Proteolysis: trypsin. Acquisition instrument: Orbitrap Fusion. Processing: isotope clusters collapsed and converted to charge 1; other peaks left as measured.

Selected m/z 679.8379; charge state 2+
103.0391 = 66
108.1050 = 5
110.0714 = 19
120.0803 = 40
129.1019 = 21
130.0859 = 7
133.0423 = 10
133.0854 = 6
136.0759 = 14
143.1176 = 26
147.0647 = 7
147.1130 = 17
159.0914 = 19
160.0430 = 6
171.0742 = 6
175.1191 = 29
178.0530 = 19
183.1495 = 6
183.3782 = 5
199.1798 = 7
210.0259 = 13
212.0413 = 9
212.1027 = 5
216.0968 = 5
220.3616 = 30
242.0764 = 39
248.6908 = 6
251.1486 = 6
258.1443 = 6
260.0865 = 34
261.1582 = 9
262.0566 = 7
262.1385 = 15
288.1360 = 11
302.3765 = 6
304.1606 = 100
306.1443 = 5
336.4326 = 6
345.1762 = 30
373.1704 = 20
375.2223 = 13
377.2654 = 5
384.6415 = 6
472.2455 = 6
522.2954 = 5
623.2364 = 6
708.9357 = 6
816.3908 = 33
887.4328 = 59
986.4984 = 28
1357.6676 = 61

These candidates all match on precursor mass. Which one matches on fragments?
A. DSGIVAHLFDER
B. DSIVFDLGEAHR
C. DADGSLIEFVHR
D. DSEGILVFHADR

Choice A (DSGIVAHLFDER). b and y ions that find a matching peak: 8 for A, 1 for B, 1 for C and 1 for D.

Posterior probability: 0.99
Labelled peaks: 304.1606 y_2, 887.4328 y_7, 120.0803 imm. F, 242.0764 b_3-H2O, 260.0865 b_3, 816.3908 y_6, 345.1762 a_4, 175.1191 y_1, 986.4984 y_8, 373.1704 b_4, 110.0714 imm. H, 261.1582 LF internal, 258.1443 SGI internal, 251.1486 HL internal, 472.2455 b_5